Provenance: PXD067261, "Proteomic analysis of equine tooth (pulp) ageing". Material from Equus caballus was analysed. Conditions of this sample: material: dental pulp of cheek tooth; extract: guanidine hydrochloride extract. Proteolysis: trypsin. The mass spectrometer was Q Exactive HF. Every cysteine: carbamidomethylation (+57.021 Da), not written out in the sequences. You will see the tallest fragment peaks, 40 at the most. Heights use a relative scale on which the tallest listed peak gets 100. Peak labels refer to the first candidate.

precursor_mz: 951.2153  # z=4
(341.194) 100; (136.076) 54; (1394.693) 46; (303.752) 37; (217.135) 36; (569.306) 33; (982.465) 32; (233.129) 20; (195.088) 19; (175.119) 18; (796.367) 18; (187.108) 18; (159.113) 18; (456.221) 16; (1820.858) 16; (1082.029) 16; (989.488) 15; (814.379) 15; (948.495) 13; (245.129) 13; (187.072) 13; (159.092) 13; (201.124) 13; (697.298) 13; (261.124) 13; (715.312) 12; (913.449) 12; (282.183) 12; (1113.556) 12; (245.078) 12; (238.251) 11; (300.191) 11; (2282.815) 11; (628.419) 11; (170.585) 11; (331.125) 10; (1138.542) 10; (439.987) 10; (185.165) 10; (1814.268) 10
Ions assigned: 341.19 is y3, 456.22 is y4, 569.31 is y5, 989.49 is y8, 187.11 is b2, 715.31 is b8, 814.38 is b9, 913.45 is b10, 1113.56 is b12, 697.30 is b8-H2O, 796.37 is b9-H2O, 982.47 is b11-H2O, 159.11 is a2, 187.07 is int AD, 195.09 is int HG, 201.12 is int SL, 217.14 is int PF-CO, 245.08 is int DE, 245.13 is int PF, 282.18 is int VSL-H2O, 300.19 is int VSL, 331.13 is int SN(+0.98)GA
Proposed peptides:
1) VSN(+0.98)GAGPMVVSLVADENPFAQGALRSEDCFILDHGK (80%)
Measured neutral mass: 3800.832 Da